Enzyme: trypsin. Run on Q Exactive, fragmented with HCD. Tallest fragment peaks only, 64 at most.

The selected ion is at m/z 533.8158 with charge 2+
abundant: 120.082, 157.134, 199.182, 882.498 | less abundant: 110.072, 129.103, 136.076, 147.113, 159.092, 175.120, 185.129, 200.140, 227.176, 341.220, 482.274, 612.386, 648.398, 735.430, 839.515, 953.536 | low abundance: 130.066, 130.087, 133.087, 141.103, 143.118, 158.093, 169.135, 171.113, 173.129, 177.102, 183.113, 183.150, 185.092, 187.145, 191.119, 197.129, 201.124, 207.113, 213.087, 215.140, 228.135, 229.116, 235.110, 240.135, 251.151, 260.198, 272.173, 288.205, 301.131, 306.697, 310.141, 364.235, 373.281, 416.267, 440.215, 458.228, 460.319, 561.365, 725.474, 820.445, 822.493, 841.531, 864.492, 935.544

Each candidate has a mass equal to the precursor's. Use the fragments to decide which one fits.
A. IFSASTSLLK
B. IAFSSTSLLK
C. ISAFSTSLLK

It is B, IAFSSTSLLK.

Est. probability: 0.99
Matched peaks: immonium F at 120.082 | y1-H2O at 129.103 | y1-NH3 at 130.087 | y1 at 147.113 | a2 at 157.134 | SL-CO internal at 173.129 | SL-H2O internal at 183.113 | b2 at 185.129 | LL-CO internal at 199.182 | SL internal at 201.124 | FS-CO internal at 207.113 | LL internal at 227.176 | FS internal at 235.110 | y2 at 260.198 | y3 at 373.281 | y4 at 460.319 | y5 at 561.365 | y6 at 648.398 | y7 at 735.430 | y8-H2O at 864.492 | y8 at 882.498 | y9 at 953.536